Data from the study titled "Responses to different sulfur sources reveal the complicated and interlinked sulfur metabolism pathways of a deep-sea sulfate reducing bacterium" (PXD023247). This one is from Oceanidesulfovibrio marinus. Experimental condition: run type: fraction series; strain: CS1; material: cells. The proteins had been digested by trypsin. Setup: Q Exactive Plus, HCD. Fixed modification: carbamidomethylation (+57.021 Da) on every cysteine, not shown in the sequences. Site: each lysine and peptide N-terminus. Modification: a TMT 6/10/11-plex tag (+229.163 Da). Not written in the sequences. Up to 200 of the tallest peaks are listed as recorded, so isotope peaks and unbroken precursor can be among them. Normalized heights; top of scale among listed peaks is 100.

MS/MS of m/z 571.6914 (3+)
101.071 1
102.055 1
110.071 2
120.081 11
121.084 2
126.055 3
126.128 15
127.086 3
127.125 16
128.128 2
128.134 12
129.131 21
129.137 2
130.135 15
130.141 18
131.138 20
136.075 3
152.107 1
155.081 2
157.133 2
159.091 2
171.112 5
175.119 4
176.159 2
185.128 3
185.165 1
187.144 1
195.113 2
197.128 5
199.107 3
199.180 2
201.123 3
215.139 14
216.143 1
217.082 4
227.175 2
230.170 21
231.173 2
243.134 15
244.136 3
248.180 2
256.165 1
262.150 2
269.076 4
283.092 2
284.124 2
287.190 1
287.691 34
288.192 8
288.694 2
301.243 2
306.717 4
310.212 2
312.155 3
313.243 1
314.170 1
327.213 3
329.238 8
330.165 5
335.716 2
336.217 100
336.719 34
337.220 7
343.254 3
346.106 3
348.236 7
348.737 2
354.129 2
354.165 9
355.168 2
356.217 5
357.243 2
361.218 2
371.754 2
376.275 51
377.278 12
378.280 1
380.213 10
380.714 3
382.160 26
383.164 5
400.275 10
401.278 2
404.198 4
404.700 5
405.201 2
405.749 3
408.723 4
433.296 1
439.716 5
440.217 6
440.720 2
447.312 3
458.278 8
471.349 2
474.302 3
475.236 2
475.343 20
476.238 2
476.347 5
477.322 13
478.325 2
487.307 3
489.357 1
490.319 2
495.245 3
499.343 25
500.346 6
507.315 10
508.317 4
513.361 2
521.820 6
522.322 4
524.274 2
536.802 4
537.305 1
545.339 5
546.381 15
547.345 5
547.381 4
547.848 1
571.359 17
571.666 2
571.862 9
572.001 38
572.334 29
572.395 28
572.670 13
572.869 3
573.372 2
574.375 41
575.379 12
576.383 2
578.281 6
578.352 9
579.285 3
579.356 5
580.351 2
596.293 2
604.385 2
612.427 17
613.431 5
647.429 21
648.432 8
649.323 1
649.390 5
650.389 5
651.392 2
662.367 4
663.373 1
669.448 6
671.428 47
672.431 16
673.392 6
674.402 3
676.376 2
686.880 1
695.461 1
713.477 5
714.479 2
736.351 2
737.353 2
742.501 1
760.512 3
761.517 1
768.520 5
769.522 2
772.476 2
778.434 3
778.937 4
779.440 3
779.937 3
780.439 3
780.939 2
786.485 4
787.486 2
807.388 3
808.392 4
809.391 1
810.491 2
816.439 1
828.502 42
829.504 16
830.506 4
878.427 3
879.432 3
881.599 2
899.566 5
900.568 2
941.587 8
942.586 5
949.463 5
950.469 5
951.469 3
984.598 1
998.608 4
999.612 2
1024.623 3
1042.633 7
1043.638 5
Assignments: 376.275 (y1 +K), 477.322 (y2 +T), 574.375 (y3 +P), 287.691 (y3^2), 671.428 (y4 +P), 336.217 (y4^2), 772.476 (y5 +T), 329.238 (b1 +V), 400.275 (b2 +A), 499.343 (b3 +V), 612.427 (b4 +L), 713.477 (b5 +T), 828.502 (b6 +D), 941.587 (b7 +L), 1042.633 (b8 +T), 327.213 (y4-18^2), 695.461 (b5-18), 810.491 (b6-18), 1024.623 (b8-18), 301.243 (a1), 471.349 (a3), 171.112 (int. AV), 187.144 (int. LT-28), 195.113 (int. PP), 197.128 (int. LT-18), 199.107 (int. TP), 215.139 (int. LT), 217.082 (int. TD), 312.155 (int. LTD-18), 330.165 (int. LTD), 230.170 (cleaved tag), 126.128 (reporter ion), 127.125 (reporter ion), 128.128 (reporter ion), 128.134 (reporter ion), 129.131 (reporter ion), 129.137 (reporter ion), 130.135 (reporter ion), 130.141 (reporter ion), 131.138 (reporter ion), 216.143 (int. LT 13C), 231.173 (cleaved tag 13C), 288.192 (y3^2 13C), 288.694 (y3^2 13C2), 336.719 (y4^2 13C), 337.220 (y4^2 13C2), 377.278 (y1 13C), 378.280 (y1 13C2), 401.278 (b2 13C), 478.325 (y2 13C), 500.346 (b3 13C), 575.379 (y3 13C), 576.383 (y3 13C2), 613.431 (b4 13C), 672.431 (y4 13C), 714.479 (b5 13C), 829.504 (b6 13C), 830.506 (b6 13C2), 942.586 (b7 13C), 1043.638 (b8 13C)
Sequences that fit:
1) VAVLTDLTPPTK (prob. 99%)
Modifications: only the fixed ones
Calculated mass: 1712.0490 Da
Precursor mass error: +2.0 ppm
Explained intensity: 54%
Bond coverage: 11 of 11